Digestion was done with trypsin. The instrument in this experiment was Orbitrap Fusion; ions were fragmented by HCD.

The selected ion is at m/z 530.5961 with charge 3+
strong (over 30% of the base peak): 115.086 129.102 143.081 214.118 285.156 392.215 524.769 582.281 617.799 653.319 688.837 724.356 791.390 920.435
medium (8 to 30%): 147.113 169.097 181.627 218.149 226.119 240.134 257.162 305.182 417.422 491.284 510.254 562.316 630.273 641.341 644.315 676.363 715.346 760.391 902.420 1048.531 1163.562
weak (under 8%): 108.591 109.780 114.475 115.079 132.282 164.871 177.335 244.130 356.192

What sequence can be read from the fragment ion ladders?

The precursor, m/z 530.5961 with charge state 3+, has neutral mass 1588.766 Da.

y series, C-terminal end first, starting from the mass of water plus a proton (19.018):
y1 147.113: +128.095 = K
y2 218.149: +71.036 = A
y3 305.182: +87.033 = S
y4 392.215: +87.033 = S
y5 491.284: +99.069 = V
y6 562.316: +71.032 = A
y? 676.363: +114.047 = tentatively N, or G + G
y? 791.390: +115.027 = D
y? 920.435: +129.045 = E
y? 1048.531: +128.096 = K
y? 1163.562: +115.031 = D
From the last y ion to the intact peptide (MH+): 426.21 = a gap that this step does not resolve

The b ladder begins at 1.007 (a proton) and is read from the N-terminus:
b2 143.081: +142.074 = tentatively A + A
b3 214.118: +71.037 = A
b4 285.156: +71.038 = A
b5 356.192: +71.036 = A

b 356.192 plus y 1163.562 differs from the neutral mass plus two protons by 71.03 = A

These steps get as far as <142.074>AAAADKED<114.047>AVSSAK, leaving the gaps open.

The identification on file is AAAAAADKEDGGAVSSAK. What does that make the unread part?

142.074 = AA (calculated 142.074)
114.047 = GG (calculated 114.043)
Calculated mass 1588.769 Da; observed 1588.766 Da.

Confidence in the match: almost certain
Fragment annotation: 147.113: y(1); 218.149: y(2); 305.182: y(3); 392.215: y(4); 491.284: y(5); 562.316: y(6); 676.363: y(8); 791.390: y(9); 920.435: y(10); 1048.531: y(11); 524.769: y(11)^2; 1163.562: y(12); 582.281: y(12)^2; 617.799: y(13)^2; 653.319: y(14)^2; 688.837: y(15)^2; 724.356: y(16)^2; 143.081: b(2); 214.118: b(3); 285.156: b(4); 356.192: b(5); 129.102: y(1)-H2O; 902.420: y(10)-H2O; 644.315: y(14)-H2O^2; 715.346: y(16)-H2O^2; 115.086: a(2); 257.162: a(4); 244.130: internal DK